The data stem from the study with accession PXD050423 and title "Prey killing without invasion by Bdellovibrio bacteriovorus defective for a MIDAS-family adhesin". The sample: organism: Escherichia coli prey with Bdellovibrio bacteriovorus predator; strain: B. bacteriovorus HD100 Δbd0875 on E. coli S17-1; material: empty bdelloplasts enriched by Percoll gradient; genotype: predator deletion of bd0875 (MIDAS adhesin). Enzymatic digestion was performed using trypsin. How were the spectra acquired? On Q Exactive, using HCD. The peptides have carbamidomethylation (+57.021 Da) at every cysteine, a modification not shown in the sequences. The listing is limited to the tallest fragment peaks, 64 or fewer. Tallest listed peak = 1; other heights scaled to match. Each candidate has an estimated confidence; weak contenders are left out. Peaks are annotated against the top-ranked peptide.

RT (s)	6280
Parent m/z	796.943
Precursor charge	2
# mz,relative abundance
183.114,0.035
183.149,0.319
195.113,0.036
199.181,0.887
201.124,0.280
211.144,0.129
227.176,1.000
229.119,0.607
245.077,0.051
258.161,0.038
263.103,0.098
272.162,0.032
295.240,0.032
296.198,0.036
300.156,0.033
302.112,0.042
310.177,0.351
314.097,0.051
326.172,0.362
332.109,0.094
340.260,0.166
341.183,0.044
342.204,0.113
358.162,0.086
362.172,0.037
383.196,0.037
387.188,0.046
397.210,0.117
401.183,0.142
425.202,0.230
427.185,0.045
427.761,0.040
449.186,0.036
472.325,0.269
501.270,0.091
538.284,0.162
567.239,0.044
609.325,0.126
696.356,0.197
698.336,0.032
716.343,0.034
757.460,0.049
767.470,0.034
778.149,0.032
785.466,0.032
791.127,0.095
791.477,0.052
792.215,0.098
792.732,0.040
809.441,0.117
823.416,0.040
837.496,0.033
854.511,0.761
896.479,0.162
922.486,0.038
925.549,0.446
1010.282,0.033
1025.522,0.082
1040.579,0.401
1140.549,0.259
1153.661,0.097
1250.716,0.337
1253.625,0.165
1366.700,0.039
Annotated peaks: b2 227.176; a2 199.181; y2 310.177; y10 1140.549; y3 425.202; y6 696.356; b3 340.260; y11 1253.625; y8 896.479; y4 538.284; y5 609.325; y7 809.441; internal LLD 342.204; internal DES 332.109; internal LDE 358.162; y9 1025.522; internal DES-H2O 314.097; internal SALD 387.188; y12 1366.700; internal ALD 300.156; internal LSA 272.162
Sequence: LLLLDESLSALDYK, 0.99
Modifications: none
Calculated monoisotopic mass: 1591.8709 Da
Intensity explained: 44%
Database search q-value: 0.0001
Order not shown by the fragments: Y13-K14